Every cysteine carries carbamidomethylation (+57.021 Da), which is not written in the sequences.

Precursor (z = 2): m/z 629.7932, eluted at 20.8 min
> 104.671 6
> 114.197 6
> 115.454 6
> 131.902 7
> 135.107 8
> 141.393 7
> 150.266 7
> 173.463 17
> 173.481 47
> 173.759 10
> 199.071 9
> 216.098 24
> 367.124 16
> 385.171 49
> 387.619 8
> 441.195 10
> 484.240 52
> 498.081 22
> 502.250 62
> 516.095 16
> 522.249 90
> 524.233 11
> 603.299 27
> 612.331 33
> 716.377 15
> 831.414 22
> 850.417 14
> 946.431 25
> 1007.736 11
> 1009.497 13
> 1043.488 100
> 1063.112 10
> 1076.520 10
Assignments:
502.250  y4
603.299  y5 +T
716.377  y6 +L
831.414  y7 +D
946.431  y8 +D
1043.488  y9 +P
522.249  y9(2+)
216.098  b2 +TN
484.240  y4-H2O
199.071  b2-NH3
441.195  int. PDDL
Leading candidate: TNPDDLTPEEK
Est. probability: 99%
Theoretical neutral mass: 1257.5725 Da | Precursor mass error: -0.5 ppm | Intensity explained: 57% | Cleavages seen: 6 of 10 | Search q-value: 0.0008 | Neutral mass: 1257.572 Da | Order taken from the database: T1-N2, P8-K11

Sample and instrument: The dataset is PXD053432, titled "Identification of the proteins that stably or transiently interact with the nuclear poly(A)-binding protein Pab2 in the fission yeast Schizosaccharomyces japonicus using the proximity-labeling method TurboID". The sample derives from Schizosaccharomyces japonicus. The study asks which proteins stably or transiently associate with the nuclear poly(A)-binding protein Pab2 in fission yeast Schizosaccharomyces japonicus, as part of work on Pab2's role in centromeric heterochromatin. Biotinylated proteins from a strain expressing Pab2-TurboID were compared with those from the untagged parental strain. Conditions of this sample: material: vegetative cells; genotype: parental strain (untagged); treatment: no bait (parental control); extract: streptavidin enrichment of biotinylated proteins. Proteins were cut into peptides with trypsin. The peptide ions were fragmented by HCD; the mass spectrometer was Orbitrap Fusion.